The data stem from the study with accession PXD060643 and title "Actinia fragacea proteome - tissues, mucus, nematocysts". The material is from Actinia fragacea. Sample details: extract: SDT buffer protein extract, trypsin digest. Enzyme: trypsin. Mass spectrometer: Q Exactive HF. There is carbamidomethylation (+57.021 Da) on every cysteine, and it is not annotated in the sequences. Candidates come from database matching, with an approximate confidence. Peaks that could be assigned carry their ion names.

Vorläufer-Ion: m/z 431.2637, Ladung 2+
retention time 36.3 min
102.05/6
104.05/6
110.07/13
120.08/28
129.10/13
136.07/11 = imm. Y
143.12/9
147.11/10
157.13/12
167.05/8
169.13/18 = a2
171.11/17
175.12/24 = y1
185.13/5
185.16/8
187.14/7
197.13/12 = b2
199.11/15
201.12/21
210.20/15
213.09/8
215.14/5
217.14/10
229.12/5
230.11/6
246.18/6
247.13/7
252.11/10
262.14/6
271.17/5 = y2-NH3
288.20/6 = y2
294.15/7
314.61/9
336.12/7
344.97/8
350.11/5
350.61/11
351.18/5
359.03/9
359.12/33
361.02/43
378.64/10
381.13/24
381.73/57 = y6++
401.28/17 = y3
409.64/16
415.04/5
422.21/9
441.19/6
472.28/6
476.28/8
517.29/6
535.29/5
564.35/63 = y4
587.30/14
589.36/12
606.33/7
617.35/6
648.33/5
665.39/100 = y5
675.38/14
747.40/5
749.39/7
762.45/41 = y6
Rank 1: VPTYLLR
Match confidence: high
Mass error: +1.0 ppm
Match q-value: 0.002
Source protein: Protocadherin-like protein (LOC116305383, A0A6P8IZC5)
Measured neutral mass: 860.513 Da
Order not shown by the fragments: none